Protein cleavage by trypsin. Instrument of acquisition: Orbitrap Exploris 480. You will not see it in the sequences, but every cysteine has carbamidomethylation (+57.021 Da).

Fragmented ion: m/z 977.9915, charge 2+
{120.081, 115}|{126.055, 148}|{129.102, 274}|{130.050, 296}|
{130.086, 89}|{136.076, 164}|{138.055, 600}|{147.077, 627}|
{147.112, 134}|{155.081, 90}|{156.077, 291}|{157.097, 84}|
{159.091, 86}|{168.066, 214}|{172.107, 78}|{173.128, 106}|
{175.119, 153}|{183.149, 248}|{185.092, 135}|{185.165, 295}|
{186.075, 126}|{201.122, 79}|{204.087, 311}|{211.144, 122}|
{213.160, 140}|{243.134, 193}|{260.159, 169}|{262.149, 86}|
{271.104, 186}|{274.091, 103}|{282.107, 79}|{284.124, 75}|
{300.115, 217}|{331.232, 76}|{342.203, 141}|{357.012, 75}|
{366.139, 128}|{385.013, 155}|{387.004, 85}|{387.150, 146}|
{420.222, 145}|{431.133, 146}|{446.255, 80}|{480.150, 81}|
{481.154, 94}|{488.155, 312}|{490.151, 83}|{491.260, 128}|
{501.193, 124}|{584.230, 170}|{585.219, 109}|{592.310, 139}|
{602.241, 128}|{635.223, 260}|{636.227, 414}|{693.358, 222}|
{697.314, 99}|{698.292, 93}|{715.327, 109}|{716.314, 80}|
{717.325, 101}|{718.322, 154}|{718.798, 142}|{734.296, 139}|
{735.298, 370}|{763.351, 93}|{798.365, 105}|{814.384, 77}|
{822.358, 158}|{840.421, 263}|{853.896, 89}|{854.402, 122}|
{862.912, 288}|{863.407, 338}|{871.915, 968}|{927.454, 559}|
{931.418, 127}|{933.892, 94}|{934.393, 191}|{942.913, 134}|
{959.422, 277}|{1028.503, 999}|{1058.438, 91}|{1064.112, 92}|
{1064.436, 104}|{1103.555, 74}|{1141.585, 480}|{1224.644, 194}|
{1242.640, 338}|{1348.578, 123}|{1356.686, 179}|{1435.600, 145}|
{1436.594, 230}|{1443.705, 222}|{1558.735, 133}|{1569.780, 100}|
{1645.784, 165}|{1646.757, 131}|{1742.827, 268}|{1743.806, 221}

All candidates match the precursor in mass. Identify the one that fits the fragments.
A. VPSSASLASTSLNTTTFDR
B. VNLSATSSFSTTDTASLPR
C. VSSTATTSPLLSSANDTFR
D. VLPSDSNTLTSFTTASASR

The answer is D. b and y ions that find a matching peak: 2 for A, 1 for B, 1 for C and 19 for D.

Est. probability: 0.99
Fragment ions: [(120.081, "imm F"), (175.119, "y1+"), (185.165, "a2+"), (213.160, "b2+"), (262.149, "y2+"), (387.150, "int(PSDS)"), (420.222, "y4+"), (491.260, "y5+"), (501.193, "int(PSDSN)"), (592.310, "y6+"), (602.241, "int(PSDSNT)"), (693.358, "y7+"), (814.384, "b8+"), (840.421, "y8+"), (862.912, "y17-H2O++"), (863.407, "y17-NH3++"), (871.915, "y17++"), (927.454, "y9+"), (1028.503, "y10+"), (1141.585, "y11+"), (1224.644, "y12-H2O+"), (1242.640, "y12+"), (1356.686, "y13+"), (1443.705, "y14+"), (1558.735, "y15+"), (1645.784, "y16+"), (1742.827, "y17+")]